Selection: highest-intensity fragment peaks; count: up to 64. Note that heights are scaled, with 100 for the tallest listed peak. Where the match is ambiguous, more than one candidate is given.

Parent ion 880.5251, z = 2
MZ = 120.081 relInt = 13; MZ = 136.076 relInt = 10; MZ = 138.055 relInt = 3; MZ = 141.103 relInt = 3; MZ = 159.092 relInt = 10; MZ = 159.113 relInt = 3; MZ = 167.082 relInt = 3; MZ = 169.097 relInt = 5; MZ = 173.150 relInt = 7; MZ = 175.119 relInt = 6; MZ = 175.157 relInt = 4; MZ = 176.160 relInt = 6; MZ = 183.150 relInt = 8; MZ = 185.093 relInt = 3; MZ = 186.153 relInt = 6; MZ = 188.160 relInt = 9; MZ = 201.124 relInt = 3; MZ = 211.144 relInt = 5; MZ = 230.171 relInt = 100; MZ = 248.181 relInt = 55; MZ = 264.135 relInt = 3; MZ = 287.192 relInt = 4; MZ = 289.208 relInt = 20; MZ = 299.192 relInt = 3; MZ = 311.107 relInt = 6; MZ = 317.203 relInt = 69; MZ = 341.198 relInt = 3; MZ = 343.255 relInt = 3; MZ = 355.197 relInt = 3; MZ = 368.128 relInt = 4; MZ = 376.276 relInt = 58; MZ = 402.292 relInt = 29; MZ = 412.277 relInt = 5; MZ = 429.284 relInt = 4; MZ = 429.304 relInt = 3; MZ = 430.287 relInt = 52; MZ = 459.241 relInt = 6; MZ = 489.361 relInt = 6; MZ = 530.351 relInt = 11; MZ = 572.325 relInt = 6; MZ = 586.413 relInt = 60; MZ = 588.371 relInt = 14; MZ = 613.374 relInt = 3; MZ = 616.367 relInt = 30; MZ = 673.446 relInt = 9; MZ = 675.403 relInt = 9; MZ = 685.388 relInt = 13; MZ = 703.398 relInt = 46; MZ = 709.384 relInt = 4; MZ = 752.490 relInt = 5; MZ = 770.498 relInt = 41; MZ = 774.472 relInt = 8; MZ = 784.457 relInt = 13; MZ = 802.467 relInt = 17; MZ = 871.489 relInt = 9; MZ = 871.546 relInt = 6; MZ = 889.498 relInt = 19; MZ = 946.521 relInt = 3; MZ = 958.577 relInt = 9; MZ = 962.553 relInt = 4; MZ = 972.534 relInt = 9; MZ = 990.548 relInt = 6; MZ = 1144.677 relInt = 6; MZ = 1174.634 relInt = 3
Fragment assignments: 376.28 (y1 +K[TMT6plex]), 489.36 (y2 +I), 586.41 (y3 +P), 673.45 (y4 +S), 770.50 (y5 +P), 871.55 (y6 +T), 958.58 (y7 +S), 1144.68 (y9 +SV), 317.20 (b1 +[TMT6plex]-S), 430.29 (b2 +I), 616.37 (b3 +W), 703.40 (b4 +S), 802.47 (b5 +V), 889.50 (b6 +S), 990.55 (b7 +T), 1174.63 (b9 +PS), 752.49 (y5-H2O), 412.28 (b2-H2O), 685.39 (b4-H2O), 784.46 (b5-H2O), 871.49 (b6-H2O), 972.53 (b7-H2O), 289.21 (a1), 402.29 (a2), 588.37 (a3), 675.40 (a4), 774.47 (a5), 962.55 (a7), 167.08 (internal-PS-H2O), 183.15 (internal-PI-CO), 185.09 (internal-PS), 211.14 (internal-PI), 159.09 (immonium W), 230.17 (intact tag)
Potential peptides:
1. [TMT6plex]-SIWSVSTPSPIK[TMT6plex], 99%
Calculated monoisotopic mass: 1759.0286 Da; Precursor error: +4.0 ppm; Bond coverage: 11 of 11; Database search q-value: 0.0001; Measured neutral mass: 1759.036 Da

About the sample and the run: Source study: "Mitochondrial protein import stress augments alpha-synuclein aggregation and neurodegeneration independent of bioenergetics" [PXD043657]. The sample was prepared from Mus musculus. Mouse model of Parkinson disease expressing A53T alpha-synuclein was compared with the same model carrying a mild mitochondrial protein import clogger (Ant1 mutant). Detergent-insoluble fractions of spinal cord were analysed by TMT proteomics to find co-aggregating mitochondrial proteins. Conditions of this sample: material: spinal cord, Triton X-100 insoluble fraction; extract: 0.5% Triton X-100 insoluble fraction. Protease: trypsin. Which instrument? Orbitrap Fusion Lumos.